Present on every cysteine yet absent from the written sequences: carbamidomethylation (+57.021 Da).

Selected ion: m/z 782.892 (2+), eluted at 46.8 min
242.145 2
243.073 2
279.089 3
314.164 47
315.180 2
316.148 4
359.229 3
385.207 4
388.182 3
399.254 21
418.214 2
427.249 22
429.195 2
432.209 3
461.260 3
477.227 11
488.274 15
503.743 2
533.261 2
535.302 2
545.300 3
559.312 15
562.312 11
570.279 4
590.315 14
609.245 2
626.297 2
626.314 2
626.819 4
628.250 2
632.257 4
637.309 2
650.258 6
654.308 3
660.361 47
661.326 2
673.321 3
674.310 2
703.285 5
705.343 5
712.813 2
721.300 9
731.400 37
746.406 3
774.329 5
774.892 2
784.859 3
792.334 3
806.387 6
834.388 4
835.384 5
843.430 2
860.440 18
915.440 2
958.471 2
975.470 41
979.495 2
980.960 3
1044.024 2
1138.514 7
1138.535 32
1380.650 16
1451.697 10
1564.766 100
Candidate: IAEIYDEATAEAIR
Confidence: very strong, 99%
Formula: C68H109N17O25; Matched intensity: 72%; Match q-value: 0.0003; Observed mass: 1563.769 Da; Stretches of unproven order: E11-R14
Assignments: b3 (314.164); int(AEAI) (385.207); b4 (427.249); y4 (488.274); y5 (559.312); b5 (590.315); y11 2+ (626.314); y11 2+ isotope (626.819); y6 (660.361); b6 (705.343); y7 (731.400); a7 (806.387); b7 (834.388); y8-NH3 (843.430); y8 (860.440); y9 (975.470); y10 (1138.535); y12 (1380.650); y13 (1451.697); parent (1564.766)

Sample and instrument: Proteins were digested with trypsin.